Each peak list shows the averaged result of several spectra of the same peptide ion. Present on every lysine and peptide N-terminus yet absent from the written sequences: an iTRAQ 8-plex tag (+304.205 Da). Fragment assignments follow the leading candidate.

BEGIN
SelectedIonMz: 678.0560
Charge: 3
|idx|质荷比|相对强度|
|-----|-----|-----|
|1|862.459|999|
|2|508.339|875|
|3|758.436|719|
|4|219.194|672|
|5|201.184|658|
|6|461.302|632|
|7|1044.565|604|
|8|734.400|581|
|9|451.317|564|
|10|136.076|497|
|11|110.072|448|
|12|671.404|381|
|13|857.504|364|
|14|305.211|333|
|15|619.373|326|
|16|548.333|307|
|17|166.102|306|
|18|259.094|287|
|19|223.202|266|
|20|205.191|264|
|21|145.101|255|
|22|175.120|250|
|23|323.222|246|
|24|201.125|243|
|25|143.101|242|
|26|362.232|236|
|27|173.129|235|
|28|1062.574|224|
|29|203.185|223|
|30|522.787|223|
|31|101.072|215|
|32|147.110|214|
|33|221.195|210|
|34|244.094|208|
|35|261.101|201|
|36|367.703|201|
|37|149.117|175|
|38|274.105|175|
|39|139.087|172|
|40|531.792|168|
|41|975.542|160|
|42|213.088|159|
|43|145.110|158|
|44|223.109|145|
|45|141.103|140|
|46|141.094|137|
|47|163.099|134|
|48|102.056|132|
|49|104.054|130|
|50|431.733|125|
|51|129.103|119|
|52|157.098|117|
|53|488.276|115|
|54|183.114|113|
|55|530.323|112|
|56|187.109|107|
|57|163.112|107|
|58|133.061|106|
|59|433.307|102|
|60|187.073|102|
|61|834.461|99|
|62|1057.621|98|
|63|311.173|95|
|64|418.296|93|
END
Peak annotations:
862.459,b6
508.339,y2
758.436,y4
461.302,b2
1044.565,b8-H2O
734.400,b5
451.317,y1
136.076,imm. Y
671.404,y3
857.504,y5
305.211,tag ion
619.373,b4
548.333,b3
201.125,int IS
362.232,b1
173.129,int IS-CO
1062.574,b8
101.072,imm. Q
244.094,int DQ
274.105,int SAD
975.542,b7
183.114,int IS-H2O
530.323,b3-H2O
187.109,int VS
433.307,a2
187.073,int AD
834.461,a6
1057.621,y7
Best hit: GVSADQISIVSYGK
Assignment confidence: 99%
Elemental formula: C76[13C]14H150N22[15N]2O28 | Monoisotopic mass: 2031.1462 Da | Share of listed intensity explained: 56% | Backbone bonds with an ion: 13 of 13 | From protein: Peptidoglycan-associated lipoprotein (pal, P0A912)

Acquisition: In terms of species, the sample is from Escherichia coli. The technique used to fragment the peptides was HCD.